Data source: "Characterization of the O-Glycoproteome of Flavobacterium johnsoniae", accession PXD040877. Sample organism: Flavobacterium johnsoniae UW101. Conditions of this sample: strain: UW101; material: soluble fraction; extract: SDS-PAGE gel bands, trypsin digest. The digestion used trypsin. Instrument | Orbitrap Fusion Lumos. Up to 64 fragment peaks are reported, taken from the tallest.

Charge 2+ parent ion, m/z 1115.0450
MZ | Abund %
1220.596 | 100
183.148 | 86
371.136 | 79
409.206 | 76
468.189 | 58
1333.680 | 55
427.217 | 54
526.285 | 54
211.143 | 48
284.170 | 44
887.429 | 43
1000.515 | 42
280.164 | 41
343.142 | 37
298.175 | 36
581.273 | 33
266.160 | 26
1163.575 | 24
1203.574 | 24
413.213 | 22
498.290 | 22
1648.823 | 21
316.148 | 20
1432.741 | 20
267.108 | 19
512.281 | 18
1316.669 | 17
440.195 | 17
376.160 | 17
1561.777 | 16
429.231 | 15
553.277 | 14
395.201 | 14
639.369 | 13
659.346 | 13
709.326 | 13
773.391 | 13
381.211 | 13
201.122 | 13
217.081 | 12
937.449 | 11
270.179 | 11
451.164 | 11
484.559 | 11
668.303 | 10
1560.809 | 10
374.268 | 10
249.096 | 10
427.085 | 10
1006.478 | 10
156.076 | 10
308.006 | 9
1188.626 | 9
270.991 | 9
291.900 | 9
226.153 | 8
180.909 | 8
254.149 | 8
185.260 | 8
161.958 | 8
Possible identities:
- C[Carbamidomethyl]N[Ammonia-loss]IPLSEVLGYINNFVEHK: 75%
Observed mass: 2228.075 Da
Marked peaks: internal IP-CO 183.148, internal LS 201.122, internal IP 211.143, internal SE 217.081, internal EH-H2O 249.096, y2-H2O 266.160, internal EH 267.108, internal VLG 270.179, internal PLS-H2O 280.164, y2 284.170, internal PLS 298.175, internal SEV 316.148, a3 343.142, b3 371.136, internal NNF 376.160, y3-H2O 395.201, y3 413.213, internal PLSE 427.217, internal LSEV 429.231, a4 440.195, b4-NH3 451.164, b4 468.189, y4 512.281, internal PLSEV 526.285, a5 553.277, b5 581.273, internal PLSEVL 639.369, y5 659.346, b6 668.303, y6 773.391, y7 887.429, y8 1000.515, y9 1163.575, y10-NH3 1203.574, y10 1220.596, y11-NH3 1316.669, y11 1333.680, y12 1432.741, y13 1561.777, y14 1648.823